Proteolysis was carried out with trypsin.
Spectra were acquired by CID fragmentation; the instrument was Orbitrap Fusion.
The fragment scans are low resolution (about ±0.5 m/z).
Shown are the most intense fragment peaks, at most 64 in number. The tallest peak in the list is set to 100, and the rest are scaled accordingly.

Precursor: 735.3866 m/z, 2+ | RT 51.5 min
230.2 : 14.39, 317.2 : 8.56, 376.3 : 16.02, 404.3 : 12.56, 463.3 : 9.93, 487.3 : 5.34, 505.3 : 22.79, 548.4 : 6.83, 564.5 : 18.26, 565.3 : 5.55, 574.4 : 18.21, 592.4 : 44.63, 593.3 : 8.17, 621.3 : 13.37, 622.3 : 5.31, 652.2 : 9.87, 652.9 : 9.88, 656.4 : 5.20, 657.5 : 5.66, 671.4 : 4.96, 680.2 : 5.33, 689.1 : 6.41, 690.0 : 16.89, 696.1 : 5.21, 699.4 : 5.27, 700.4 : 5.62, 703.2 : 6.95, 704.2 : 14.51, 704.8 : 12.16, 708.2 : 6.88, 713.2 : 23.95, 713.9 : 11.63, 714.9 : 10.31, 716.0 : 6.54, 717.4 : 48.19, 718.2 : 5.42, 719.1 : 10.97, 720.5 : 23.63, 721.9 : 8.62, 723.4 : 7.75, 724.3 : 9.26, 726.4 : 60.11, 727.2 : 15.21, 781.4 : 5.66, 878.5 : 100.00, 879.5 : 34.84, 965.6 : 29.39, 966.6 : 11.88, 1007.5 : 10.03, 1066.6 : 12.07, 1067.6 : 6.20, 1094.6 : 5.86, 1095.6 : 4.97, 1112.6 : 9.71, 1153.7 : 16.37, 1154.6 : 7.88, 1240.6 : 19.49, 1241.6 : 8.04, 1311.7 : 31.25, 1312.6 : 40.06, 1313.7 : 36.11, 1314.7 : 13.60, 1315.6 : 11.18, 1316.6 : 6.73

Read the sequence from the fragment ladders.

Neutral mass 1468.759 Da (precursor m/z 735.3866, 2+).

We read the y series from the C-terminus, starting from water plus a proton (19.018):
y2 463.3: +444.3 = possibly K(+229.16) + S
y3 564.5: +101.2 = T
y4 621.3: +56.8 = G
y5 781.4: +160.1 = C(+57.02)
y6 878.5: +97.1 = P
y7 965.6: +87.1 = S
y8 1066.6: +101.0 = T
y9 1153.7: +87.1 = S
MH+ minus the last y ion: 316.1 = S with the terminal +229.16

b series, read from the N-terminus, beginning at a proton (1.007):
b1 317.2: +316.2 = S with the terminal +229.16
b2 404.3: +87.1 = S
b3 505.3: +101.0 = T
b4 592.4: +87.1 = S
b? 1007.5: +415.1 = residues left unassigned
b? 1094.6: +87.1 = S
Interval from the last b ion to the full peptide (MH+ less H2O): 357.2 = K(+229.16)

Result: (+229.16)-SSTSPC(+57.02)GTSK(+229.16), 1468.760 Da (calculated).

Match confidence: near certain
Annotated peaks:
y2	463.3
y3	564.5
y4	621.3
y5	781.4
y6	878.5
y7	965.6
y8	1066.6
y9	1153.7
b1	317.2
b2	404.3
b3	505.3
b4	592.4
b8	1007.5
b9	1094.6
b3-H2O	487.3
b4-H2O	574.4
b5-H2O	671.4
y1 or a2	376.3
parent-H2O++	726.4
y3 iso1	565.3
b4 iso1	593.3
y4 iso1	622.3
y6 iso1	879.5
y7 iso1	966.6
y8 iso1	1067.6
b9 iso1	1095.6
y9 iso1	1154.6